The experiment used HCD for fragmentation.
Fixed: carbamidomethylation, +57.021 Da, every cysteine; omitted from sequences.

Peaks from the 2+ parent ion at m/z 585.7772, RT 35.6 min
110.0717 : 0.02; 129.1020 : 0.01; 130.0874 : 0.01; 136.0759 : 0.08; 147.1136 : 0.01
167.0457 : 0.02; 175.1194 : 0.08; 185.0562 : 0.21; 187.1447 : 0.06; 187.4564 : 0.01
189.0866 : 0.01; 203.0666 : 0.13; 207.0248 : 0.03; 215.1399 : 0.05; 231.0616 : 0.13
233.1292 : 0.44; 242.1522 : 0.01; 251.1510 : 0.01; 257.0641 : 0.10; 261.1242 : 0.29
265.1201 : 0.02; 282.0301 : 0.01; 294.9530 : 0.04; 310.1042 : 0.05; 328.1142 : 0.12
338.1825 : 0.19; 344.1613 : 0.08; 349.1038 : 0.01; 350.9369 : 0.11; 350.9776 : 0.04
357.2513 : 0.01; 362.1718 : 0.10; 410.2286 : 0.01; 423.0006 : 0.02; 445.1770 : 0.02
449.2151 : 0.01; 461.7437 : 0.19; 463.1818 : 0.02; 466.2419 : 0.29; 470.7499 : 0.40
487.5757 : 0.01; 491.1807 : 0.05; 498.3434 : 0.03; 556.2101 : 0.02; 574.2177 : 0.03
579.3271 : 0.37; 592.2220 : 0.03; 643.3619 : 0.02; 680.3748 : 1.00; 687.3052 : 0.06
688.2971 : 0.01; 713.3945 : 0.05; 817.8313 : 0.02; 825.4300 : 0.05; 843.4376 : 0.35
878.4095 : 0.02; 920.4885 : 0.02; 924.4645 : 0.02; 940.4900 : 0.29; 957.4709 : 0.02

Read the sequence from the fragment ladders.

Precursor at m/z 585.7772 and 2+, hence neutral mass 1169.540 Da.

y ions, from the C-terminus, starting at water plus a proton (19.018):
y1 175.1194: +156.1016 = R
y2 338.1825: +163.0631 = Y
y3 466.2419: +128.0594 = Q
y4 579.3271: +113.0852 = L/I
y5 680.3748: +101.0477 = T
y6 843.4376: +163.0628 = Y
y7 940.4900: +97.0524 = P
Interval from the last y ion to the full peptide (MH+): 230.06 = possibly D + D

b-ion series, N-terminus onward, starting at 1.007 (a proton):
b2 231.0616: +230.0543 = possibly D + D
b3 328.1142: +97.0526 = P
b4 491.1807: +163.0665 = Y
b5 592.2220: +101.0413 = T

These steps get as far as [230.0543]PYTLQYR, leaving the gaps open. L is written for L/I.

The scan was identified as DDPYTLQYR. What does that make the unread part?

Gap 230.0543 -> DD (230.054)
The whole peptide comes to 1169.535 Da, against 1169.540 measured.

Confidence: firm, 99%
Assignments: y5 (680.3748), internal-PY-CO (233.1292), y7^2 (470.7499), y4 (579.3271), y6 (843.4376), y3 (466.2419), y7 (940.4900), internal-PY (261.1242), y2 (338.1825), y7-H2O^2 (461.7437), a2 (203.0666), b2 (231.0616), b3 (328.1142), internal-PYT (362.1718), internal-PYT-H2O (344.1613), y1 (175.1194), immonium Y (136.0759), internal-TL-CO (187.1447), b6-H2O (687.3052), b3-H2O (310.1042), b4 (491.1807), y6-H2O (825.4300), internal-TL (215.1399), b5-H2O (574.2177), b5 (592.2220), internal-YT (265.1201), a4 (463.1818), internal-LQ (242.1522), y3-NH3 (449.2151)